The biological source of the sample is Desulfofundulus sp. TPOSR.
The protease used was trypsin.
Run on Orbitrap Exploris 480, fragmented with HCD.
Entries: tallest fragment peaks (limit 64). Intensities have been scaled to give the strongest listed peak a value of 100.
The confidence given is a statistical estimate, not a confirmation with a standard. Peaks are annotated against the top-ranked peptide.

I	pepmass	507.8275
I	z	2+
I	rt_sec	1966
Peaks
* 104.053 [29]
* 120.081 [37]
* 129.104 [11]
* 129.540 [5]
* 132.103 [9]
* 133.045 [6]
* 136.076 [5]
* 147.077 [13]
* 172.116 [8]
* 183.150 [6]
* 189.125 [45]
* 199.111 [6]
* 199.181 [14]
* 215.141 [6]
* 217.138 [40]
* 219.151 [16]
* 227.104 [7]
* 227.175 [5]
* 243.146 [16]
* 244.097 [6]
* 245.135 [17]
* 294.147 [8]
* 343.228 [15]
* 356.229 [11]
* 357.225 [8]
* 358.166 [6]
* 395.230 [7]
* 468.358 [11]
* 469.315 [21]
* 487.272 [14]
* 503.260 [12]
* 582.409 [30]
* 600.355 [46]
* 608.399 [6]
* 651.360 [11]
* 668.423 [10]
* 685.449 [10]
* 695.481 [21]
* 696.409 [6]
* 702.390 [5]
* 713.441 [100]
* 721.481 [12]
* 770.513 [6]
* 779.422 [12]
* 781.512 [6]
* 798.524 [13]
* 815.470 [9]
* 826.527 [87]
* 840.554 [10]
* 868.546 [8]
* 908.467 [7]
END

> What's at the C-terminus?
G, that is, glycine.

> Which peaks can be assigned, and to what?
* 189.125 = y2 +IG
* 770.513 = y7
* 245.135 = b2 +ML
* 487.272 = b4 +NK
* 600.355 = b5 +I
* 713.441 = b6 +I
* 357.225 = b6^2+
* 826.527 = b7 +L
* 696.409 = b6-NH3
* 217.138 = a2
* 685.449 = a6
* 199.181 = internal-II-CO
* 227.175 = internal-II
* 243.146 = internal-NK
* 356.229 = internal-LNK
* 468.358 = internal-KIIL
* 469.315 = internal-LNKI
* 104.053 = M immonium

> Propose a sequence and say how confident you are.
1. MLNKIILIG (prob. 95%)

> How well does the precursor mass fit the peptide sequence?
The error is +9.6 ppm relative to the theoretical m/z of 507.8226.